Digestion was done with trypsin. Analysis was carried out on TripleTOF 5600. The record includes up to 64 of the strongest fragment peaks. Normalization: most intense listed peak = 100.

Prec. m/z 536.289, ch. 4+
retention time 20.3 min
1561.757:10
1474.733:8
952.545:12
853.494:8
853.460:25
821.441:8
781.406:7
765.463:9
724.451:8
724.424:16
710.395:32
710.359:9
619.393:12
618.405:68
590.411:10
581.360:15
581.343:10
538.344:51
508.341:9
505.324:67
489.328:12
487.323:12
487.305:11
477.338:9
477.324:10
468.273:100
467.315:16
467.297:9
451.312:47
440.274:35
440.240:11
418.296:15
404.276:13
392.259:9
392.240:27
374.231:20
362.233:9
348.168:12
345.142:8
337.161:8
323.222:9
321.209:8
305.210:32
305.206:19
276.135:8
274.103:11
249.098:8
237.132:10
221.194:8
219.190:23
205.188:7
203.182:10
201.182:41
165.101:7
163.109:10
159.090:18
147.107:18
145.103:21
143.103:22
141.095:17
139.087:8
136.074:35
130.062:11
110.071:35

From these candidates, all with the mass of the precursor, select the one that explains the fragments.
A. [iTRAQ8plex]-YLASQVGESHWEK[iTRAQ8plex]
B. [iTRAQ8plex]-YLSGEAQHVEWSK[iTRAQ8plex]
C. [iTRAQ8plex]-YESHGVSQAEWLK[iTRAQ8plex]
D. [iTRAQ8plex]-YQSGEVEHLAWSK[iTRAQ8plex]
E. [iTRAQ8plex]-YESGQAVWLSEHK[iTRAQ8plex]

B, [iTRAQ8plex]-YLSGEAQHVEWSK[iTRAQ8plex]. b and y ions that find a matching peak: 4 for A, 9 for B, 3 for C, 4 for D and 2 for E.

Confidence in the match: very high
What each peak is: 451.312 -> y1 | 538.344 -> y2 | 724.424 -> y3 | 853.460 -> y4 | 952.545 -> y5 | 1474.733 -> y10 | 1561.757 -> y11 | 781.406 -> y11(2+) | 468.273 -> b1 | 581.360 -> b2 | 440.274 -> a1 | 274.103 -> int. SGE | 337.161 -> int. AQH | 110.071 -> immonium H | 136.074 -> immonium Y | 159.090 -> immonium W | 305.210 -> cleaved tag